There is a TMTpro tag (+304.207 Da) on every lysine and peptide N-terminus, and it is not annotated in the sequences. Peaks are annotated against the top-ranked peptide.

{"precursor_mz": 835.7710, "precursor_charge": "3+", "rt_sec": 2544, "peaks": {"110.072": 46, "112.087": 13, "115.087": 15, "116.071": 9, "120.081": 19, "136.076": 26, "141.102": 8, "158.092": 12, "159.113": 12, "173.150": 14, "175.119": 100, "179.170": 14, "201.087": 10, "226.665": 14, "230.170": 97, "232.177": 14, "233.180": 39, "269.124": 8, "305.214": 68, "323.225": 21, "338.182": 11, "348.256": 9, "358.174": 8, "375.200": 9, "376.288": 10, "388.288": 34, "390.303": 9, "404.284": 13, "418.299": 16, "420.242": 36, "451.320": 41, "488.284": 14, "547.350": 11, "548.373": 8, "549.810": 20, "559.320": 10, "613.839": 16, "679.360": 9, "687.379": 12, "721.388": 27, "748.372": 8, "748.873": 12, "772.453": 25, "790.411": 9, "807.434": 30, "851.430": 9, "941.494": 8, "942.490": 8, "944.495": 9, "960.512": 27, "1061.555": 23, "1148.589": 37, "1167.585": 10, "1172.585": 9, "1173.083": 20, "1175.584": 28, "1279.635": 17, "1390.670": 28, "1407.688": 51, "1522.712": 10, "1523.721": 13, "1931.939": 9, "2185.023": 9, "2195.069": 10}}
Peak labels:
ion	m/z
imm(R-NH3)	112.09
y(1)-NH3+	158.09
y(1)+	175.12
tag ion	305.21
y(3)-NH3+	358.17
y(3)+	375.20
b(1)+	420.24
y(4)+	488.28
b(4)++	549.81
y(5)+	559.32
b(5)++	613.84
b(6)++	679.36
y(6)+	687.38
int. MKDQ	807.43
b(10)-H2O++	851.43
y(9)+	960.51
y(10)+	1061.56
y(11)+	1148.59
y(12)+	1279.64
y(13)-NH3+	1390.67
y(13)+	1407.69
y(14)+	1522.71
y(14)+ 13C	1523.72
Rank 1: DMKDQMSTSSVQALAER, 99%
Molecular formula: C91[13C]14H179N25[15N]4O36S2; Theoretical neutral mass: 2504.2860 Da; Error: +2.1 ppm; Matched intensity: 44%; Source protein: Syntaxin-6 (STX6, O43752); Taxon: Homo sapiens; Precursor neutral mass: 2504.291 Da; Order taken from the database: M2-K3, S9-V11, A15-E16

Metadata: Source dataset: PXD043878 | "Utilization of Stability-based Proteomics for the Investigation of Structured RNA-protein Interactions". This sample is of Homo sapiens origin. Cleaved with trypsin. Fragment spectra were generated by HCD and measured on Orbitrap Exploris 480.